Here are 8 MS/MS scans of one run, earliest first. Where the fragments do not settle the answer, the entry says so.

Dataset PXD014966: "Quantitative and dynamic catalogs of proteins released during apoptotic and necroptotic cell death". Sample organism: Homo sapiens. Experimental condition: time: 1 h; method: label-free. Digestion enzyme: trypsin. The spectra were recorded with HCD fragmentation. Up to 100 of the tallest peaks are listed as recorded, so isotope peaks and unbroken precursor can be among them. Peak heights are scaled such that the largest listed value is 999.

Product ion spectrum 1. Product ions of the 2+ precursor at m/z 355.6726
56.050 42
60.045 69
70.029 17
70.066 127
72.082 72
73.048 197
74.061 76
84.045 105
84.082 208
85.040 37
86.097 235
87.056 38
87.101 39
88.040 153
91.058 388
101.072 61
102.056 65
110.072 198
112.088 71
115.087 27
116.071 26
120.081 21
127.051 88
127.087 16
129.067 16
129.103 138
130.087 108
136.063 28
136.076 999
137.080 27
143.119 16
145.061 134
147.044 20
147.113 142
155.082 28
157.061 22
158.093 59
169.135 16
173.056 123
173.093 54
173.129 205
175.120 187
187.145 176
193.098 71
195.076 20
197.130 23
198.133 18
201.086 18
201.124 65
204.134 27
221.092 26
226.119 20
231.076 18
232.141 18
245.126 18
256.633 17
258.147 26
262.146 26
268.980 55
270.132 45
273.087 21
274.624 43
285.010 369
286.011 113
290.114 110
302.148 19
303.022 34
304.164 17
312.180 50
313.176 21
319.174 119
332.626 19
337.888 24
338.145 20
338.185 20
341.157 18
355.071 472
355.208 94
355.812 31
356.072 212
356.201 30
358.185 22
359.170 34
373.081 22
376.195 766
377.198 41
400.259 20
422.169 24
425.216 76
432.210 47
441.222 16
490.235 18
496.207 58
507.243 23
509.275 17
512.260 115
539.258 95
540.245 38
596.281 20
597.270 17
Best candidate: no reliable match
Precursor neutral mass: 709.331 Da

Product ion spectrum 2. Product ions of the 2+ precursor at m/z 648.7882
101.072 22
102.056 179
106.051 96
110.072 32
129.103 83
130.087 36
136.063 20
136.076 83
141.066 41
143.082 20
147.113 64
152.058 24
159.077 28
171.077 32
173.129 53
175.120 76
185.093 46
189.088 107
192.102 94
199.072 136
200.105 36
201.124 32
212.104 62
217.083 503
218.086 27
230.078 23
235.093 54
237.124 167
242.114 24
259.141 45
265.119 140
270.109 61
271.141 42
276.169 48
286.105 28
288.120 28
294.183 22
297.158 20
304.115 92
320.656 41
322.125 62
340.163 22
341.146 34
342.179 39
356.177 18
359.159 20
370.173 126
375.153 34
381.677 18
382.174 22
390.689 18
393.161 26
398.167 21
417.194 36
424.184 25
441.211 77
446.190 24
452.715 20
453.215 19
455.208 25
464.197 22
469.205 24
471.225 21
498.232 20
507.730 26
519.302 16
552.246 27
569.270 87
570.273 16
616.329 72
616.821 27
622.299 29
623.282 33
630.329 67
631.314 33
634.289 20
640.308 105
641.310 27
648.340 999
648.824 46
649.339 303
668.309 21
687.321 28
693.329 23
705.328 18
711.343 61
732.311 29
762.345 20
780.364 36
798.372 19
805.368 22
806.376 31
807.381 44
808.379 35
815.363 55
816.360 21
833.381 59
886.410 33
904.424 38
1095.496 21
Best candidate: unassigned
Precursor neutral mass: 1295.562 Da

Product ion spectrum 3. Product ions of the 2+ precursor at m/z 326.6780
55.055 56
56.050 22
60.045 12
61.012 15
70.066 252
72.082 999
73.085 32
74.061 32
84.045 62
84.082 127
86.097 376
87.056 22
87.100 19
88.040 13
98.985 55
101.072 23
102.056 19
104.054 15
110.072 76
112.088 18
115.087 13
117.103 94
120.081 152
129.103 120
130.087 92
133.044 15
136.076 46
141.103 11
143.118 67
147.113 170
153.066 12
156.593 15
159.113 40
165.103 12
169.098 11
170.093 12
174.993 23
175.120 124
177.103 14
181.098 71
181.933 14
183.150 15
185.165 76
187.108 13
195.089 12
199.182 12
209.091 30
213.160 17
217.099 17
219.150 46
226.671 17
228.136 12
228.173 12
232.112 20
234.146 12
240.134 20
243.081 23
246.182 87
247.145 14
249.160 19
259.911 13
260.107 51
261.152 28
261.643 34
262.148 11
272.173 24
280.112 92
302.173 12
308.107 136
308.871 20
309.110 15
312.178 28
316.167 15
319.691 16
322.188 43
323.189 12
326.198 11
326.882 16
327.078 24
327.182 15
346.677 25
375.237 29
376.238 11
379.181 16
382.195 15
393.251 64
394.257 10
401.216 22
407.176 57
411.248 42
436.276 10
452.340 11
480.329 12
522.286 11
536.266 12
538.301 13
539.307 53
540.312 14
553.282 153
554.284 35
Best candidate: unknown
Precursor neutral mass: 651.341 Da

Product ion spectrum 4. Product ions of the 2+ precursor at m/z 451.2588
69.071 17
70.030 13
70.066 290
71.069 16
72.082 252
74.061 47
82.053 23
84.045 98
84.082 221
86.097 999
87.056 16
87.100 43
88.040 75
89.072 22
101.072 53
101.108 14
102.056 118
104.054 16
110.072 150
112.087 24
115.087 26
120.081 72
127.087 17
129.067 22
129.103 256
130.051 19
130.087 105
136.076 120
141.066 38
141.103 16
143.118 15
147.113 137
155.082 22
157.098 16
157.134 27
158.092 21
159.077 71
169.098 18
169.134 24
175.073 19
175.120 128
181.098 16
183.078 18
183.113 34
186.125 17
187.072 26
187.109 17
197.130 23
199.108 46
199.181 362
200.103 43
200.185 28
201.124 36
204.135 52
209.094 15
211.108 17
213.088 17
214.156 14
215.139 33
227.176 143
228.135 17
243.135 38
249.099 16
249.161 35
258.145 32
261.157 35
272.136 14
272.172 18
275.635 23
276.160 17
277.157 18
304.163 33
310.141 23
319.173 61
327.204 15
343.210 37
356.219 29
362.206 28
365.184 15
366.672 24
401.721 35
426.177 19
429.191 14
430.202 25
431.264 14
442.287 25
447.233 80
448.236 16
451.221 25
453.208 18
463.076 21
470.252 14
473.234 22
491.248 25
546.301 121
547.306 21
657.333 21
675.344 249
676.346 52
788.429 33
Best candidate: LLEVQGSR - 85%
PTMs: none; Precursor neutral mass: 900.503 Da; Order taken from the database: G6-S7
Assignments:
mz,ion
175.120,y1 +R
319.173,y3 +GS
447.233,y4 +Q
546.301,y5 +V
675.344,y6 +E
788.429,y7 +L
227.176,b2 +LL
356.219,b3 +E
158.092,y1-NH3
430.202,y4-NH3
657.333,y6-H2O
199.181,a2
215.139,LE-CO internal
228.135,VQ internal
243.135,LE internal
72.082,immonium V
84.045,immonium E-H2O
86.097,immonium L/I
101.072,immonium Q
102.056,immonium E
112.087,immonium R-NH3
87.100,immonium L/I 13C
200.185,a2 13C
448.236,y4 13C
547.306,y5 13C
676.346,y6 13C

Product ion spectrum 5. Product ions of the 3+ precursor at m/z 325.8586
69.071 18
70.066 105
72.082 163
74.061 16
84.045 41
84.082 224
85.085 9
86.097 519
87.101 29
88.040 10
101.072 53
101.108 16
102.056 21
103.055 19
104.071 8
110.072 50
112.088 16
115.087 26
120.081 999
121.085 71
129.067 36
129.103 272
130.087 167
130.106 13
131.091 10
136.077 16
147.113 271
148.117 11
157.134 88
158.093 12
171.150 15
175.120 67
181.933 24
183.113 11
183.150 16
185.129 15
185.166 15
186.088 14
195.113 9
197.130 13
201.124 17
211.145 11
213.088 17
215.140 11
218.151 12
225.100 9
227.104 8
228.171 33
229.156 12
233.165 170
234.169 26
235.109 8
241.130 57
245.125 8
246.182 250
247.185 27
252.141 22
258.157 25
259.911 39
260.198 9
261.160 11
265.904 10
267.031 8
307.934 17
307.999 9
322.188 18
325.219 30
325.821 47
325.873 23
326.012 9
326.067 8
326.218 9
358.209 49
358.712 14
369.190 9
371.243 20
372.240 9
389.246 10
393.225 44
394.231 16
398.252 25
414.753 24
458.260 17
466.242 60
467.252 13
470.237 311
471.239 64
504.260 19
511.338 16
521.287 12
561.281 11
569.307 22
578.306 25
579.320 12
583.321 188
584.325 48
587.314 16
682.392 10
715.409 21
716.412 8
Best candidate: FITRPDVK - 70%
Precursor neutral mass: 974.554 Da
Assignments:
mz,ion
147.113,y1 +K
74.061,y1++
246.182,y2 +V
458.260,y4 +PD
715.409,y6 +TR
358.209,y6++
414.753,y7++ +I
261.160,b2 +FI
129.103,y1-H2O
130.087,y1-NH3
228.171,y2-H2O
229.156,y2-NH3
233.165,a2
197.130,IT-H2O internal
213.088,PD internal
215.140,IT internal
258.157,TR internal
369.190,RPD internal
371.243,ITR internal
470.237,TRPD internal
70.066,immonium P
72.082,immonium V
84.082,immonium K-NH3
86.097,immonium L/I
88.040,immonium D
101.108,immonium K
112.088,immonium R-NH3
120.081,immonium F
85.085,immonium K-NH3 13C
87.101,immonium L/I 13C
121.085,immonium F 13C
130.106,y1-H2O 13C
131.091,y1-NH3 13C
148.117,y1 13C
234.169,a2 13C
247.185,y2 13C
358.712,y6++ 13C
471.239,TRPD internal 13C
716.412,y6 13C

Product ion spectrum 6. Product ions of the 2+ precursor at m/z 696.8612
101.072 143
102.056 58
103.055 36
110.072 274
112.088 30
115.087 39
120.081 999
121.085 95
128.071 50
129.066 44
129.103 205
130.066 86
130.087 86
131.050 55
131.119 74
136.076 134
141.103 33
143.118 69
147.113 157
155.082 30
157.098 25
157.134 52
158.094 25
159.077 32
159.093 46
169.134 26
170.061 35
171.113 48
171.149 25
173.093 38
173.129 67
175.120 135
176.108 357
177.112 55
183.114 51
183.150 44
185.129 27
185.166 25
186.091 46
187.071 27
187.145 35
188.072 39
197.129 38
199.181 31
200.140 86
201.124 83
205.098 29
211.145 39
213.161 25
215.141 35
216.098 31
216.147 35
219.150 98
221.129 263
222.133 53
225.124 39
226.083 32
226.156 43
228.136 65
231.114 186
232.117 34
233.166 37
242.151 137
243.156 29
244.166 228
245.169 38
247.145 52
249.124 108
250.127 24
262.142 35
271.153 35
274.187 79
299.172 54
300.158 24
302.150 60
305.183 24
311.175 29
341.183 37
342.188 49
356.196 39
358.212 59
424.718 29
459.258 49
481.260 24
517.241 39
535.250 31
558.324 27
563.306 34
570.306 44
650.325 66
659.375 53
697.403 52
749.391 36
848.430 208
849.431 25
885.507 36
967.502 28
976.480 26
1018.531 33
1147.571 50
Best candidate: unassigned
Precursor neutral mass: 1391.708 Da

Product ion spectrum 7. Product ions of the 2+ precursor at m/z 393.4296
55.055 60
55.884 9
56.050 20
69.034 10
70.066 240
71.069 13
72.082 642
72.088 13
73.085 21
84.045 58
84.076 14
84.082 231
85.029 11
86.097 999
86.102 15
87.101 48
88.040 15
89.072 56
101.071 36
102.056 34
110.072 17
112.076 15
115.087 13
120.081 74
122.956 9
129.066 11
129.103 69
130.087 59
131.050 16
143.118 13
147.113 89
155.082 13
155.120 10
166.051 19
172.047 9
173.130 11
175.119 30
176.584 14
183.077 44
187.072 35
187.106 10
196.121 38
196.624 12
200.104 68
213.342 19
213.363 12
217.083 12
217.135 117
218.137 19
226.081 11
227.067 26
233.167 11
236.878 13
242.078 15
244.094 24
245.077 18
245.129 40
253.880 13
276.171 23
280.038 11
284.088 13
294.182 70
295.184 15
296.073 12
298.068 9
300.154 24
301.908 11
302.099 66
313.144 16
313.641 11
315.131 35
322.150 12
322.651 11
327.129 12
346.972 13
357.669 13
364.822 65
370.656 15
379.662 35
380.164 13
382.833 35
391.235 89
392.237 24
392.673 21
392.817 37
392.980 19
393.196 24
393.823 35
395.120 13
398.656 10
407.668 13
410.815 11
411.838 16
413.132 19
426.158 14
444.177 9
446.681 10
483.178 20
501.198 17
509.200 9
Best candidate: unassigned
Precursor neutral mass: 784.845 Da

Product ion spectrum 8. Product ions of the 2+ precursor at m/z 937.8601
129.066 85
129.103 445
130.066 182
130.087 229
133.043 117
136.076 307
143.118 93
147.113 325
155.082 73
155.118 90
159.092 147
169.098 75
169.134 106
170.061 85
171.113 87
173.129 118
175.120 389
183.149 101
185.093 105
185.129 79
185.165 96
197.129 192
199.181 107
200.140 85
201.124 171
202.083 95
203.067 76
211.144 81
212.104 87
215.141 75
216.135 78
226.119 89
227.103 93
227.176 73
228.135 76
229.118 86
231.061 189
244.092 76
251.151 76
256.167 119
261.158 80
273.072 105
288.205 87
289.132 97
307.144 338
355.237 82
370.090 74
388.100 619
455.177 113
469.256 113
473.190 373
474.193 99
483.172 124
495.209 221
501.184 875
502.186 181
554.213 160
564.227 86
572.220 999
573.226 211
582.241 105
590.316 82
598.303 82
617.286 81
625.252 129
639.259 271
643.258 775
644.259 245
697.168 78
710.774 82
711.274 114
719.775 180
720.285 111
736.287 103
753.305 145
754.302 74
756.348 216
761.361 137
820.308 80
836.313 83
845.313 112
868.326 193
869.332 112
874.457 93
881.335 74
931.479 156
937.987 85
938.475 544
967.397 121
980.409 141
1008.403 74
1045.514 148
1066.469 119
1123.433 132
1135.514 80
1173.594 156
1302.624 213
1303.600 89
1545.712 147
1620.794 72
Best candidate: no confident match
Precursor neutral mass: 1873.706 Da